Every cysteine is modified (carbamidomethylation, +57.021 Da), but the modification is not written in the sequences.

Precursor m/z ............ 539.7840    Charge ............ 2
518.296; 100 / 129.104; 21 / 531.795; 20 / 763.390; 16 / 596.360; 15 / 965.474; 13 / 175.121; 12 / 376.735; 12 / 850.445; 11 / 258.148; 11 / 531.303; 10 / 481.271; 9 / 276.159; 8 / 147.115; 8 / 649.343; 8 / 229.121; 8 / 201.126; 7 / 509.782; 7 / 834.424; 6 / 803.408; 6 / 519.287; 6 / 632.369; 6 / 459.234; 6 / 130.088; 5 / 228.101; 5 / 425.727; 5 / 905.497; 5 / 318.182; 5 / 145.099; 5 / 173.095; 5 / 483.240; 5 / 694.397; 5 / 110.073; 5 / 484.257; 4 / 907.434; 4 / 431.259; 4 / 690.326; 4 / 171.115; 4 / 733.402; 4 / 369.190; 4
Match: IDSMLKDEK
Reliability: very strong
Modifications: none | Molecular formula: C45H79N11O17S | Monoisotopic mass: 1077.5376 Da | Error: +14.7 ppm | Intensity explained: 30% | Backbone bonds with an ion: 6 of 8 | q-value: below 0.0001 | Precursor neutral mass: 1077.553 Da | Residues whose order the peaks leave open: S3-M4, K6-D7
Fragment ions:
y_1-H2O: 129.104
y_8: 965.474
y_7: 850.445
y_2-H2O: 258.148
y_2: 276.159
y_1: 147.115
b_2: 229.121
a_2: 201.126
b_7: 803.408
y_4: 519.287
y_5: 632.369
y_1-NH3: 130.088
y_7(2+): 425.727
y_8(2+): 483.240

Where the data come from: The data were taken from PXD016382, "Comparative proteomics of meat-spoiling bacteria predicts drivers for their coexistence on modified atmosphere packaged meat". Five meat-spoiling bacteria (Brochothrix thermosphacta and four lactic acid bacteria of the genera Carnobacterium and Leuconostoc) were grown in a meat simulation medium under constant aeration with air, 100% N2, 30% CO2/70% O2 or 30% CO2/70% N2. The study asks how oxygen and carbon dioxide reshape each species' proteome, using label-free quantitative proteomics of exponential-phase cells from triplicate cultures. Sample details: material: bacterial cells; medium: meat simulation medium; time: exponential growth phase. Peptides were produced with trypsin as the protease. Fragmentation was carried out by HCD, with Q Exactive HF-X as the instrument.